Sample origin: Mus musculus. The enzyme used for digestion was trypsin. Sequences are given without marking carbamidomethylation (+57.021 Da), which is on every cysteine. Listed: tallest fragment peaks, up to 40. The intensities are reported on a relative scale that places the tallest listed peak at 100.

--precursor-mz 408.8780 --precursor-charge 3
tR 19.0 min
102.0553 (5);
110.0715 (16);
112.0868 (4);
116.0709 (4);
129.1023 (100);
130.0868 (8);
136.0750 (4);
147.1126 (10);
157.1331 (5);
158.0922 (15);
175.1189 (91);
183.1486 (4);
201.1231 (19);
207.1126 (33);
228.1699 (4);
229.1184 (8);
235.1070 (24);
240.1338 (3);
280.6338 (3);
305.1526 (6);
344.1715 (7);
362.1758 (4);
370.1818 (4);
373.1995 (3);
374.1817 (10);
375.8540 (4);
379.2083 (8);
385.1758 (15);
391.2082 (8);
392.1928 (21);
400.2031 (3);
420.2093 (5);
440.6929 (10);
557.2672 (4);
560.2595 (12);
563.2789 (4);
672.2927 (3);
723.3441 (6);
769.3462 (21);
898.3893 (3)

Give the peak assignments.
mz,ion
102.0553,immonium E
110.0715,immonium H
129.1023,y1-H2O+
130.0868,y1-NH3+
147.1126,y1+
228.1699,b2+
375.8540,y10+++
385.1758,y7++
420.2093,y4+
440.6929,y8-H2O++
557.2672,y5+
563.2789,y10++
672.2927,y6+
769.3462,y7+
898.3893,y8+

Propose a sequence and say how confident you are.
VKVEPS[+27.9949]HDASK
Posterior probability: 90%